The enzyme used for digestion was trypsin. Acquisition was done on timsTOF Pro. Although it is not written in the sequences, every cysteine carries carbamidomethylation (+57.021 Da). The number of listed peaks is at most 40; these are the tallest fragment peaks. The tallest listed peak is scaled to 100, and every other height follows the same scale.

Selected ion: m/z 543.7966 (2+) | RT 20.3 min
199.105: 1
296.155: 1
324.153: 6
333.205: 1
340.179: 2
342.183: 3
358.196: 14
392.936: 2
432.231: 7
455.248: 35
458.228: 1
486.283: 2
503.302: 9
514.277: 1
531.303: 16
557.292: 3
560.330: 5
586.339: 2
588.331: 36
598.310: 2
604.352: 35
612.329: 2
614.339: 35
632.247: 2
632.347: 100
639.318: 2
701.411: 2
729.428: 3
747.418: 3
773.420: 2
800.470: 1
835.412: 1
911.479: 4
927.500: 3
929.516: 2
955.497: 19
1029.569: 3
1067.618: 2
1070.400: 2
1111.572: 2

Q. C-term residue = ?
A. Leucine or isoleucine (L/I)

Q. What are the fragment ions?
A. 358.20: y3 +PEL; 455.25: y4 +P; 432.23: b4; 531.30: b5 +V; 632.35: b6 +T; 955.50: b9 +PPE; 514.28: b5-NH3; 614.34: b6-H2O; 333.21: a3; 604.35: a6; 927.50: a9; 199.11: int(TP); 324.15: int(PPE)

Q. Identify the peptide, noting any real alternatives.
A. RGFAVTPPEL
Estimated confidence: confident

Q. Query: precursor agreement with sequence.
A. We calculate m/z 543.8007, so the error is -7.6 ppm.